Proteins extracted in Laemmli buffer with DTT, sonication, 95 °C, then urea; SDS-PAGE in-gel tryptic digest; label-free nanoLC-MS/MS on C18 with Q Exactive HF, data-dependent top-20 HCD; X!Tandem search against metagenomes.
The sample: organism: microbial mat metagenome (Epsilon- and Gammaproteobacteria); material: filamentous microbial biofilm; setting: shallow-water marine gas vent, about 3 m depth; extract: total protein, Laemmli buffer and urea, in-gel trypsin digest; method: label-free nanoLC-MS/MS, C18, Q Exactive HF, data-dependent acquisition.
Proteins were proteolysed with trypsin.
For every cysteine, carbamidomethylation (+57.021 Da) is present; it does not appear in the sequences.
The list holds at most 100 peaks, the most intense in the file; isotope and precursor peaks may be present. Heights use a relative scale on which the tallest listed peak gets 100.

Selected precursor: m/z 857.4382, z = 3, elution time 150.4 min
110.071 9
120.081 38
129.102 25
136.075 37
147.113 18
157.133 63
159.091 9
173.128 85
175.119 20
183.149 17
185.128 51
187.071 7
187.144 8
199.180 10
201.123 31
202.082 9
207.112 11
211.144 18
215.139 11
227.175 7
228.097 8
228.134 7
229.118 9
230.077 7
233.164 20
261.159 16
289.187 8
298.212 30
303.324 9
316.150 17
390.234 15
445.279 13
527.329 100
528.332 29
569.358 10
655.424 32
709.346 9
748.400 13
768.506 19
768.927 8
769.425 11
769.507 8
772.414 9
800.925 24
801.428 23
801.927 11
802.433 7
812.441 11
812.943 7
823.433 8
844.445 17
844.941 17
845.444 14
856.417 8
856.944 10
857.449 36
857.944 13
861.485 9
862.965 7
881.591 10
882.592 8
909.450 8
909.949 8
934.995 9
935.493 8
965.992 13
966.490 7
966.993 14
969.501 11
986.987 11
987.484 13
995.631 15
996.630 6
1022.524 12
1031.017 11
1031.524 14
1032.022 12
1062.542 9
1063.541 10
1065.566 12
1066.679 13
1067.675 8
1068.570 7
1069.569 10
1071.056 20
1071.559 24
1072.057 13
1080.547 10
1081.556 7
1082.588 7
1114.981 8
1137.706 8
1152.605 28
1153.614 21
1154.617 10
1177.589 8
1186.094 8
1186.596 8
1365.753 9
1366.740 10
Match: SIDNPILSNHNNVSGFLNMLTAAK
Certainty: 99%
Could also be: nothing close
PTMs: none | Elemental formula: C111H180N32O36S | Precursor mass error: -1.2 ppm | Share of listed intensity explained: 29% | Backbone bonds with an ion: 12 of 23 | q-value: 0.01
Explained peaks:
- 110.07: H immonium
- 120.08: F immonium
- 129.10: y1-H2O
- 147.11: y1
- 173.13: a2
- 201.12: b2
- 289.19: y3
- 316.15: b3
- 390.23: y4
- 748.40: y7
- 861.49: y8
- 909.45: y17++
- 909.95: y17++ isotope
- 965.99: y18++
- 966.49: y18++ isotope
- 966.99: y18++ 2nd isotope
- 1062.54: y20-NH3++
- 1065.57: y10
- 1071.06: y20++
- 1071.56: y20++ isotope
- 1072.06: y20++ 2nd isotope
- 1152.61: y11
- 1153.61: y11 isotope
- 1154.62: y11 2nd isotope
Likely also present: SIIFIDEIHTLVGAGATSGGSM(ox)DAANLLKPALAR, 4+, precursor 857.21. Ions: y1 175.12, y5 527.33, y6 655.42, y7 768.51, y8 881.59, y9 995.63, b9 1068.57, y11 1137.71